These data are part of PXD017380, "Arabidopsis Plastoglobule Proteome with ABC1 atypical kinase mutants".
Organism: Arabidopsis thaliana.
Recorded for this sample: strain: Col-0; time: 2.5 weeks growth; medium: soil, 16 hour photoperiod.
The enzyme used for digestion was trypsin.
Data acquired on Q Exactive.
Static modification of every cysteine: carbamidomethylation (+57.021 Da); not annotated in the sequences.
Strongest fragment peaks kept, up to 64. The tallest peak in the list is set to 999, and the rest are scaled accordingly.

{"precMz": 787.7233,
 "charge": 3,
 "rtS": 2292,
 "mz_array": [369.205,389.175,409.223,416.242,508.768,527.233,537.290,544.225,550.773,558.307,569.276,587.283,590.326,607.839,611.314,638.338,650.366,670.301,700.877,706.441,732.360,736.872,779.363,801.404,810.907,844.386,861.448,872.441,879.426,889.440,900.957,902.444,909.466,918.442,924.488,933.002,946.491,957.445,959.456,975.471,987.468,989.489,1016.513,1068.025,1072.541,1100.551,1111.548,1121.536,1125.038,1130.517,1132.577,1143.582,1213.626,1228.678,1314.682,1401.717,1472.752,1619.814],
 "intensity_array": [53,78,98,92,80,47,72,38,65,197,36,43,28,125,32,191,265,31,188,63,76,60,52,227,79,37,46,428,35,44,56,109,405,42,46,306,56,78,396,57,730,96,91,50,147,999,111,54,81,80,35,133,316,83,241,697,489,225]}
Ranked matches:
  INSNDPTFASTILDAYTQHPR (near certain, 99%)
Calculated monoisotopic mass: 2360.1397 Da
Neutral mass: 2360.148 Da
Order taken from the database: I1-D5, P6-T7, Q18-R21
Explained peaks: y4 at 537.290, y5 at 638.338, y6 at 801.404, y7 at 872.441, y8 at 987.468, y9 at 1100.551, y9²⁺ at 550.773, y10 at 1213.626, y11 at 1314.682, y12 at 1401.717, y13 at 1472.752, y13²⁺ at 736.872, y14 at 1619.814, y16²⁺ at 909.466, y16-NH3²⁺ at 900.957, b11-H2O at 1130.517